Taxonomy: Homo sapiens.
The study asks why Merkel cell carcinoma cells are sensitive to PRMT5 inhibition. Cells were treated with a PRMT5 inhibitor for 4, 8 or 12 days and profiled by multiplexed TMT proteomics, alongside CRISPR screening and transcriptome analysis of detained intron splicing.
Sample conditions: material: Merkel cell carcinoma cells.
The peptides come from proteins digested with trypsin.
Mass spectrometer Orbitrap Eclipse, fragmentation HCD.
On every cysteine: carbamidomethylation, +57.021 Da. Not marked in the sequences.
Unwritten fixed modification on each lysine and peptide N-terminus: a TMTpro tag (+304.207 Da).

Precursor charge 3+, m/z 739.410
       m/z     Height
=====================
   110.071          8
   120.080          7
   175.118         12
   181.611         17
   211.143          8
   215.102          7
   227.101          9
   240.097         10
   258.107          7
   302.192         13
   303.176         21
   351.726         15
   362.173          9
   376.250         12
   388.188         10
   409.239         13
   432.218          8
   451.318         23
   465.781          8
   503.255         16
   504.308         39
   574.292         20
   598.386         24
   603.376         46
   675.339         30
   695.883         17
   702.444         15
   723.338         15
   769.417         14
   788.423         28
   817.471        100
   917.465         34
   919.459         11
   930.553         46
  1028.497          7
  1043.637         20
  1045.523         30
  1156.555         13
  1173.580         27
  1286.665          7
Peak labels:
y1: 175.12
int(VD): 215.10
int(QE-H2O): 240.10
int(QE): 258.11
y2: 303.18
b1: 376.25
y3: 432.22
y4: 503.26
b2: 504.31
y5: 574.29
b3: 603.38
y6: 675.34
b4: 702.44
y7: 788.42
b5: 817.47
y8: 917.47
b6: 930.55
y9-NH3: 1028.50
b7: 1043.64
y9: 1045.52
y10-NH3: 1156.56
y10: 1173.58
y11: 1286.67
Possible peptides:
  AQVVDLLQQELTAAEQR - very strong, 99%
Calculated mass: 2215.2133 Da; Intensity explained: 72%; Bonds covered: 16 of 16; Protein match: Golgin subfamily B member 1 (GOLGB1, Q14789); Taxon: Homo sapiens; Precursor neutral mass: 2215.208 Da; Order not fixed by the main ion series: none